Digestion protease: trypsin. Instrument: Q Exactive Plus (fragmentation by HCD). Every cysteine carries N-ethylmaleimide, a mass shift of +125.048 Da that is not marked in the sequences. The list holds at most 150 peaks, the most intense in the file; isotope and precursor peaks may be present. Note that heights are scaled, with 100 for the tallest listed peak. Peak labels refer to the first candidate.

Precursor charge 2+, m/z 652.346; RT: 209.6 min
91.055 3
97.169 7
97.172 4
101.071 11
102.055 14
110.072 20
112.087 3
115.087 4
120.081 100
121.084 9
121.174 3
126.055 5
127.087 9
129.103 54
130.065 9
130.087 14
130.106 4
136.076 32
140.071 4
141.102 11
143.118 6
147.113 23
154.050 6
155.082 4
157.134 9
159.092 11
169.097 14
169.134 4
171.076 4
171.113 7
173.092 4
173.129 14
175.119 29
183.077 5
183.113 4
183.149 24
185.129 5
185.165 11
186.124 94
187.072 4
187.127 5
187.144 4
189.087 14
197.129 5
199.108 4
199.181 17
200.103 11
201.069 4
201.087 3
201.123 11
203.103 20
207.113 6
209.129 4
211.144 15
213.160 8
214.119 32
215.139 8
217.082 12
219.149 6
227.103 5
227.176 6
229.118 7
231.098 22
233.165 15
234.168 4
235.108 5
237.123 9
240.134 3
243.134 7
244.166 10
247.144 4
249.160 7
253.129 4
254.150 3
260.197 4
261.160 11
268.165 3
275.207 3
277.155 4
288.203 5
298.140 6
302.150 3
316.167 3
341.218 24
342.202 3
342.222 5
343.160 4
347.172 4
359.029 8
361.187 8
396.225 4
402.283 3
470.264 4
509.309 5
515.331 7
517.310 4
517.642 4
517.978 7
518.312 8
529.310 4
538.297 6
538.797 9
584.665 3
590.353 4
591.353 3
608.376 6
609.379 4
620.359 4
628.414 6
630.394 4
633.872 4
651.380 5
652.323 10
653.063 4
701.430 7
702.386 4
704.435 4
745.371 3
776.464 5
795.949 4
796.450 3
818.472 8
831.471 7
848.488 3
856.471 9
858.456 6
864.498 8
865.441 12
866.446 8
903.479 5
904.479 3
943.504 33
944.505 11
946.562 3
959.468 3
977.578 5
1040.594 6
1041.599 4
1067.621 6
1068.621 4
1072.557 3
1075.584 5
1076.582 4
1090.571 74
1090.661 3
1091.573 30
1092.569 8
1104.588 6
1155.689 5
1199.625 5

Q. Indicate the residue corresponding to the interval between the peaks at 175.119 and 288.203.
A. The residue matching the gap of 113.084 is leucine or isoleucine (L/I), residue mass 113.084.

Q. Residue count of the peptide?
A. A total of 10 residues.

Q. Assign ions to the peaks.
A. 175.119 = y1+ +R, 288.203 = y2+ +L, 515.331 = y4+ +NL, 628.414 = y5+ +I, 856.471 = y6+ +C, 943.504 = y7+ +S, 1090.571 = y8+ +F, 214.119 = b2+ +NV, 361.187 = b3+ +F, 1072.557 = y8-H2O+, 186.124 = a2+, 341.218 = INL internal, 112.087 = imm. R-NH3, 120.081 = imm. F, 121.084 = imm. F M+1, 187.127 = a2+ M+1, 342.222 = INL internal M+1, 944.505 = y7+ M+1, 1091.573 = y8+ M+1, 1092.569 = y8+ M+2

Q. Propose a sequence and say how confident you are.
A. NVFSCINLLR - 99%

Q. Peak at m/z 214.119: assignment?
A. The peak at m/z 214.119 is b2+: the first 2 residues (NV), charge 1+.

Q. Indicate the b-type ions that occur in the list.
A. b2 and b3.

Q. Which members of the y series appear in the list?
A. y1, y2, y4, y5, y6, y7 and y8.